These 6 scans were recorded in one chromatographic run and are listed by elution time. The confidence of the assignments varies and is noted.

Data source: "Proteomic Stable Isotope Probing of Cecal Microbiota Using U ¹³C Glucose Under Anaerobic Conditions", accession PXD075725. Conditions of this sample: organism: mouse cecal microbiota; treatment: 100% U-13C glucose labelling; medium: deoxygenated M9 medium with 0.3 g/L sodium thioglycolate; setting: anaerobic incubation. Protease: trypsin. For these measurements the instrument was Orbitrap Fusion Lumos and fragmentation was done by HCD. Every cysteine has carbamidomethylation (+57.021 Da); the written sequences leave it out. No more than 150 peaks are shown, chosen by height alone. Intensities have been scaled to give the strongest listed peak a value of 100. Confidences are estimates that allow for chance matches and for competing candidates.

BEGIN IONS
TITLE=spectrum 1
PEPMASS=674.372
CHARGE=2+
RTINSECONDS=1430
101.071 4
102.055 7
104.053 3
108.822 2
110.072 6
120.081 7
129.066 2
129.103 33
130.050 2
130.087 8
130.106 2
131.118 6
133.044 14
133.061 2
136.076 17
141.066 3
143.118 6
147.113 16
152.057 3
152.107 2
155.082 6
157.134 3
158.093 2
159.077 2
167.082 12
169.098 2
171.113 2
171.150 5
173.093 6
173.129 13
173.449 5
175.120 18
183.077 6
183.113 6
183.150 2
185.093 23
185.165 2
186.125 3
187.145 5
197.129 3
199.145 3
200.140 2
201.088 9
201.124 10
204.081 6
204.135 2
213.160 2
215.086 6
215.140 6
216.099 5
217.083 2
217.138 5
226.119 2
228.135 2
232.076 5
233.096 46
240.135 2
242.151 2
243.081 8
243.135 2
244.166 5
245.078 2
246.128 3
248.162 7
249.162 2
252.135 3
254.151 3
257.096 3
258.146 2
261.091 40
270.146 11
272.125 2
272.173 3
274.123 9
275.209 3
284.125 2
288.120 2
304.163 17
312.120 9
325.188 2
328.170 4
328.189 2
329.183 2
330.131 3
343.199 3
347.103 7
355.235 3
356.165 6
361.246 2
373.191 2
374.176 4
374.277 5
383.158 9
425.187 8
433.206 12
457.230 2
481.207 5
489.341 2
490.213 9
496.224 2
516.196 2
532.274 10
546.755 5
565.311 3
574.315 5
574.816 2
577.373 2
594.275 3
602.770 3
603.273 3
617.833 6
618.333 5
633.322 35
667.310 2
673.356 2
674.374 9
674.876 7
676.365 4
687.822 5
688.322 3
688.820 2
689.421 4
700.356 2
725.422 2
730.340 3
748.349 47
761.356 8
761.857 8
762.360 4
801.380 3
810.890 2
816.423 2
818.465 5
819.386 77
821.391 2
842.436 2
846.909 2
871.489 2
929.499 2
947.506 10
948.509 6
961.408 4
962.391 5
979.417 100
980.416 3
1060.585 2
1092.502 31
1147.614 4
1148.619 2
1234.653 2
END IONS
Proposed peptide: ISSIEEAEKITK
Est. probability: 90%
Also possible: none found
Formula: C58H102N14O22
Intensity explained: 17%
Observed mass: 1346.729 Da
Residues whose order the peaks leave open: A7-E8
Labelled peaks: 102.06 = imm(E) | 129.10 = y(1)-H2O | 130.09 = y(1)-NH3 | 130.11 = y(1)-H2O+i | 147.11 = y(1) | 173.13 = a(2) | 183.11 = b(2)-H2O | 201.12 = b(2) | 248.16 = y(2) | 270.15 = b(3)-H2O | 361.25 = y(3) | 489.34 = y(4) | 565.31 = y(10)-H2O^2 | 574.32 = y(10)^2 | 574.82 = y(10)^2+i | 617.83 = y(11)^2 | 618.33 = y(11)^2+i | 674.37 = p^2 | 674.88 = p^2+i | 689.42 = y(6) | 818.47 = y(7) | 929.50 = y(8)-H2O | 947.51 = y(8) | 948.51 = y(8)+i | 1060.59 = y(9) | 1147.61 = y(10) | 1148.62 = y(10)+i | 1234.65 = y(11)

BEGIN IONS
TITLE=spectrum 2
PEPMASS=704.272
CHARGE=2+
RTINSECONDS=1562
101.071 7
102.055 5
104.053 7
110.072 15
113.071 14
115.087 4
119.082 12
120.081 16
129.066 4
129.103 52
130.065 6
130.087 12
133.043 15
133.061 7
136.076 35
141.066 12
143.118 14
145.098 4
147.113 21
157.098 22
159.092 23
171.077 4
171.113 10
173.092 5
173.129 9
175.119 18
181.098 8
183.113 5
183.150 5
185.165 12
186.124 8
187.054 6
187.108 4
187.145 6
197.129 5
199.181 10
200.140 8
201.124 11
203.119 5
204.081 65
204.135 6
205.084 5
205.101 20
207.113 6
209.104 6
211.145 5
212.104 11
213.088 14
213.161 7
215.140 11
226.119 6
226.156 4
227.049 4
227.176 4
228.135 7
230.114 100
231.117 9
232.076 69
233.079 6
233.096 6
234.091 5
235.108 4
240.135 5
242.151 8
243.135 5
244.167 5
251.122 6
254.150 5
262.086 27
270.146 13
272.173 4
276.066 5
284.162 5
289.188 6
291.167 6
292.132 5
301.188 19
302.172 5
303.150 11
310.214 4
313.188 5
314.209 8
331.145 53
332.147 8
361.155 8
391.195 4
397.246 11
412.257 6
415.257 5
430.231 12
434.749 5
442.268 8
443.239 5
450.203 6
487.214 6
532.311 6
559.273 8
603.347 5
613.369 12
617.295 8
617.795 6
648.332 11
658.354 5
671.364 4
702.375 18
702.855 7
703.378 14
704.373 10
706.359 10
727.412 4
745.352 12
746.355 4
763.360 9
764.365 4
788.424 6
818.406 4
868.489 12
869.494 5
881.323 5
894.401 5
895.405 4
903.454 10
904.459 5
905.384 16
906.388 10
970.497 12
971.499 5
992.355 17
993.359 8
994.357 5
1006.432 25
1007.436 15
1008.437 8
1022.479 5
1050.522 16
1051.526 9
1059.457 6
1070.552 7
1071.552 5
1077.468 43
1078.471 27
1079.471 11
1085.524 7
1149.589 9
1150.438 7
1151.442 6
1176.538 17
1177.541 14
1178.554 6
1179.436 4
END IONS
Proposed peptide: FMAHCGCQWPN
Est. probability: 65%
Also possible: none found
Observed mass: 1406.529 Da
Labelled peaks: 101.07 = imm(Q) | 104.05 = imm(M) | 110.07 = imm(H) | 120.08 = imm(F) | 133.04 = imm(C(cam)) | 133.06 = y(1) | 159.09 = imm(W) | 212.10 = y(2)-H2O | 213.09 = y(2)-NH3 | 230.11 = y(2) | 231.12 = y(2)+i | 251.12 = a(2) | 487.21 = b(4) | 992.36 = b(8) | 993.36 = b(8)+i | 994.36 = b(8)+2i

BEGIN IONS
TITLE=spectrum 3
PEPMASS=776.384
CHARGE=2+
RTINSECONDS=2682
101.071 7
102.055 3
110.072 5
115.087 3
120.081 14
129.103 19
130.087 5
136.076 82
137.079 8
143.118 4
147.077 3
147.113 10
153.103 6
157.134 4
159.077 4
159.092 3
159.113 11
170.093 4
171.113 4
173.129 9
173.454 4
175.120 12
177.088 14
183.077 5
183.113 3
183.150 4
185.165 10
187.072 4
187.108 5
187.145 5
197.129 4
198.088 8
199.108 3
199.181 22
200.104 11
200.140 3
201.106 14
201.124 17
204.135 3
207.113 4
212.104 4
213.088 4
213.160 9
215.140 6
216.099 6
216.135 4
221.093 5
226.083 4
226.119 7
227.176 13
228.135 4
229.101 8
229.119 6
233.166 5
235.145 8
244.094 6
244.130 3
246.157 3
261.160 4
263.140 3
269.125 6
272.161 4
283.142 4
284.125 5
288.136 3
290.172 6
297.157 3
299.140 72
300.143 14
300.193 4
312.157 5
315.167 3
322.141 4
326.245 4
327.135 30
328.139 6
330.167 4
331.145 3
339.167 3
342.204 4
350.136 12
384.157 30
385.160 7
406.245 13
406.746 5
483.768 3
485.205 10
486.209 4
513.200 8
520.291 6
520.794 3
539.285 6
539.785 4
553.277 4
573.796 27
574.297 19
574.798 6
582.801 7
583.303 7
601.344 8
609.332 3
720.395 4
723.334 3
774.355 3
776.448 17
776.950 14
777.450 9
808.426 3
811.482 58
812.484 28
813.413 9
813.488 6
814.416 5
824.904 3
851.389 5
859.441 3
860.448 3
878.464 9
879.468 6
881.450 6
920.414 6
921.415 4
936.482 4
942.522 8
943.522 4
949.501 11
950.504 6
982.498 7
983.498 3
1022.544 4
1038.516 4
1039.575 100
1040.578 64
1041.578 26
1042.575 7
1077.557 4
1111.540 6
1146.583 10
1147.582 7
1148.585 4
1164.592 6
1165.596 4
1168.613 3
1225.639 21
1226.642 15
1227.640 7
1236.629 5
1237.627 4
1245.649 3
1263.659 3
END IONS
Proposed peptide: YYGEPMPINQIAR
Est. probability: 99%
Also possible: none found
Formula: C70H106N18O20S
Intensity explained: 53%
Observed mass: 1550.753 Da
Residues whose order the peaks leave open: P7-I8, N9-I11
Labelled peaks: 101.07 = imm(Q) | 102.06 = imm(E) | 136.08 = imm(Y) | 137.08 = imm(Y)+i | 159.08 = int(GE-CO) | 175.12 = y(1) | 187.07 = int(GE) | 200.14 = int(IN-CO) | 201.11 = int(PM-CO) | 221.09 = int(YG) | 228.14 = int(IN) | 229.10 = int(PM) | 246.16 = y(2) | 284.13 = int(GEP) | 299.14 = a(2) | 300.14 = a(2)+i | 327.14 = b(2) | 328.14 = b(2)+i | 350.14 = int(YGE) | 384.16 = b(3) | 385.16 = b(3)+i | 406.25 = y(7)^2 | 406.75 = y(7)^2+i | 485.21 = a(4) | 486.21 = a(4)+i | 513.20 = b(4) | 520.29 = y(9)^2 | 520.79 = y(9)^2+i | 601.34 = y(5) | 811.48 = y(7) | 812.48 = y(7)+i | 813.49 = y(7)+2i | 942.52 = y(8) | 943.52 = y(8)+i | 1022.54 = y(9)-NH3 | 1039.58 = y(9) | 1040.58 = y(9)+i | 1041.58 = y(9)+2i | 1042.58 = y(9)+3i | 1168.61 = y(10) | 1225.64 = y(11) | 1226.64 = y(11)+i | 1227.64 = y(11)+2i

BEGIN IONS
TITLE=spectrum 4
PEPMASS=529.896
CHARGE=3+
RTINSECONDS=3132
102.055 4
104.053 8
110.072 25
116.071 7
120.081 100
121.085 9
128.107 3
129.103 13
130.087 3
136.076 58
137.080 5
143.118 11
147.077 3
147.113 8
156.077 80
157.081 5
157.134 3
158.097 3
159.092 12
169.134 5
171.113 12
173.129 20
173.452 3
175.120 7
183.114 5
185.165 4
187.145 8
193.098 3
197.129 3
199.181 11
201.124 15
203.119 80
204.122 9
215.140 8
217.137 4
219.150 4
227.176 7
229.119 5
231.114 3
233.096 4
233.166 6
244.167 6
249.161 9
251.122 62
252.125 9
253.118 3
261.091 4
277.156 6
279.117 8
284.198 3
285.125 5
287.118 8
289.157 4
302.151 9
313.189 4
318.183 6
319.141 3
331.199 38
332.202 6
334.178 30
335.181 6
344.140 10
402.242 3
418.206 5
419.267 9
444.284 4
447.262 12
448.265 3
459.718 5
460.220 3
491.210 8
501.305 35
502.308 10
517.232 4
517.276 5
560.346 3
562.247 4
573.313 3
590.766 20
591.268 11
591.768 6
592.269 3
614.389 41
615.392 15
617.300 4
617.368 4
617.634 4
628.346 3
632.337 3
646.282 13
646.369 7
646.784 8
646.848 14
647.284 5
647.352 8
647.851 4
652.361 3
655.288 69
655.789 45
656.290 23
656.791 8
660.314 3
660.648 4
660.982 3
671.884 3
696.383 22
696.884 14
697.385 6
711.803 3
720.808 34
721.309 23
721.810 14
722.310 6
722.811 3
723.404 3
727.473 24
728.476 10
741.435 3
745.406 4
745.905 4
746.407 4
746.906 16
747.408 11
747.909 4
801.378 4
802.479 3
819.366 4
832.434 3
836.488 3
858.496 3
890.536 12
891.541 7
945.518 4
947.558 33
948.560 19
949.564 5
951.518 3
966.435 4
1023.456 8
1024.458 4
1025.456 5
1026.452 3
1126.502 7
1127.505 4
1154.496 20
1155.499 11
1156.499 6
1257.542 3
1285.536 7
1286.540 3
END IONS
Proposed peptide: FMEFDREAAFGMH
Est. probability: 99%
Also possible: none found
Formula: C71H98N18O20S2
Intensity explained: 39%
Observed mass: 1586.666 Da
Residues whose order the peaks leave open: R6-A8
Labelled peaks: 102.06 = imm(E) | 104.05 = imm(M) | 110.07 = imm(H) | 120.08 = imm(F) | 121.09 = imm(F)+i | 156.08 = y(1) | 157.08 = y(1)+i | 251.12 = a(2) | 252.13 = a(2)+i | 279.12 = b(2) | 287.12 = y(2) | 344.14 = y(3) | 459.72 = y(8)^2 | 460.22 = y(8)^2+i | 491.21 = y(4) | 517.23 = y(9)^2 | 562.25 = y(5) | 590.77 = y(10)^2 | 591.27 = y(10)^2+i | 591.77 = y(10)^2+2i | 592.27 = y(10)^2+3i | 646.28 = y(11)-H2O^2 | 646.78 = y(11)-H2O^2+i | 647.28 = y(11)-H2O^2+2i | 655.29 = y(11)^2 | 655.79 = y(11)^2+i | 656.29 = y(11)^2+2i | 656.79 = y(11)^2+3i | 711.80 = y(12)-H2O^2 | 720.81 = y(12)^2 | 721.31 = y(12)^2+i | 721.81 = y(12)^2+2i | 722.31 = y(12)^2+3i

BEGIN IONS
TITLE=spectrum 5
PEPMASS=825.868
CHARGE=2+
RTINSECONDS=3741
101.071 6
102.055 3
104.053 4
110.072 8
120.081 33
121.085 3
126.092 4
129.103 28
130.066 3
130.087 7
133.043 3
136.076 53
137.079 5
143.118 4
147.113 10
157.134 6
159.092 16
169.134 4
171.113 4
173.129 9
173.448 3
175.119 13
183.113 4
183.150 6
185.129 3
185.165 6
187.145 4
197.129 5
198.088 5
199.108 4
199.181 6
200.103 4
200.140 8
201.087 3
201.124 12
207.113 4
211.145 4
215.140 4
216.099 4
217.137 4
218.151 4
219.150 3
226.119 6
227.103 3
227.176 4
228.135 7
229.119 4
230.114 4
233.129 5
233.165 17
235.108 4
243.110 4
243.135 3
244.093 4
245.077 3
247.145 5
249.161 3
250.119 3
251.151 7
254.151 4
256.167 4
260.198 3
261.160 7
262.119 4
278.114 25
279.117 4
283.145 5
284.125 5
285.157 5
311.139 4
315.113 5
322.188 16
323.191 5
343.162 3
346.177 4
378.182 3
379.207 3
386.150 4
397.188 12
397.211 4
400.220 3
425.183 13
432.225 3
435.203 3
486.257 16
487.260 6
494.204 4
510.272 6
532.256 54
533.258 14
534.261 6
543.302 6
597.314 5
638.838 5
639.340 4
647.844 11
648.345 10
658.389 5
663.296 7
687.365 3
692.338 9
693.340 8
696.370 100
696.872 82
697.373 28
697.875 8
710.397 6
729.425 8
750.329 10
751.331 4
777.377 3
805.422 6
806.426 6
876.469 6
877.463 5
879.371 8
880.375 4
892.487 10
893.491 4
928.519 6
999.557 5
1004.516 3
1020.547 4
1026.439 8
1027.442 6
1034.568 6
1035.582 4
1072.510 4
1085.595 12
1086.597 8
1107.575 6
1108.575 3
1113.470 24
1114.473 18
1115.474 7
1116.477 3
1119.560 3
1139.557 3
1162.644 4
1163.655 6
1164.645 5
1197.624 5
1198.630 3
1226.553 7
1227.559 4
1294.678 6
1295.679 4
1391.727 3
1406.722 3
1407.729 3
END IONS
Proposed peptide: GGYFISFESMPGCAK
Est. probability: 99%
Also possible: none found
Formula: C74H107N17O22S2
Intensity explained: 35%
Observed mass: 1649.721 Da
Residues whose order the peaks leave open: G1-Y3
Labelled peaks: 102.06 = imm(E) | 104.05 = imm(M) | 120.08 = imm(F) | 121.09 = imm(F)+i | 129.10 = y(1)-H2O | 130.09 = y(1)-NH3 | 133.04 = imm(C(cam)) | 136.08 = imm(Y) | 137.08 = imm(Y)+i | 147.11 = y(1) | 200.14 = y(2)-H2O | 201.12 = y(2)-NH3 | 218.15 = y(2) | 250.12 = a(3) | 278.11 = b(3) | 279.12 = b(3)+i | 315.11 = int(PGC) | 378.18 = y(3) | 386.15 = int(PGCA) | 397.19 = a(4) | 425.18 = b(4) | 435.20 = y(4) | 532.26 = y(5) | 533.26 = y(5)+i | 534.26 = y(5)+2i | 663.30 = y(6) | 750.33 = y(7) | 751.33 = y(7)+i | 879.37 = y(8) | 880.38 = y(8)+i | 1026.44 = y(9) | 1027.44 = y(9)+i | 1113.47 = y(10) | 1114.47 = y(10)+i | 1115.47 = y(10)+2i | 1116.48 = y(10)+3i | 1226.55 = y(11) | 1227.56 = y(11)+i

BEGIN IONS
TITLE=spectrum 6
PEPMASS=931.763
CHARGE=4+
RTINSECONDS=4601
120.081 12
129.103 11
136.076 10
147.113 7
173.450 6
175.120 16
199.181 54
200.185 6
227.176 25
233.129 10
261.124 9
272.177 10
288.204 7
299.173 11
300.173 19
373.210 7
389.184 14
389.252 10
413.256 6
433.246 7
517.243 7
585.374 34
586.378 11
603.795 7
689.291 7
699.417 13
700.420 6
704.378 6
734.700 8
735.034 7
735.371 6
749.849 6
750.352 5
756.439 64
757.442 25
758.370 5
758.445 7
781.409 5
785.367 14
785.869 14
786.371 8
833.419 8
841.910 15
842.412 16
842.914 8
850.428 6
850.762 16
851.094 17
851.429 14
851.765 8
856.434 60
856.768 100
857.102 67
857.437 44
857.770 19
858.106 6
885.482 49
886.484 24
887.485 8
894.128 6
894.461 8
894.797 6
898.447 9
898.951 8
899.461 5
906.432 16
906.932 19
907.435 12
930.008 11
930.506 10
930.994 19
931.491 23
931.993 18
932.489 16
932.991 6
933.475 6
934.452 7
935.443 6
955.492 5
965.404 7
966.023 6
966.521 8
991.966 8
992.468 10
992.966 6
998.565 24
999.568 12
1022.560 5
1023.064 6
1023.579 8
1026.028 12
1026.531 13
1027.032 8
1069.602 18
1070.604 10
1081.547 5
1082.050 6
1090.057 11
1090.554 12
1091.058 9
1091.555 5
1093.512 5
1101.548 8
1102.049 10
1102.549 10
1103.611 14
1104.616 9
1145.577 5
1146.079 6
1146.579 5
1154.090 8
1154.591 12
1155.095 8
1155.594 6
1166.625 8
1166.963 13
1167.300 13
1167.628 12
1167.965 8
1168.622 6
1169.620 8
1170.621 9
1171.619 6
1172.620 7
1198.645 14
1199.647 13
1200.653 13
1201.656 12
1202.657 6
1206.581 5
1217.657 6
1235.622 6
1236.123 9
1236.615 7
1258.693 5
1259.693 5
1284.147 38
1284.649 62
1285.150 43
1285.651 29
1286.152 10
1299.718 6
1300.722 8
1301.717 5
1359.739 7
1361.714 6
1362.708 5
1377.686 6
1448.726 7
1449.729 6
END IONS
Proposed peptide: not identified
Observed mass: 3723.023 Da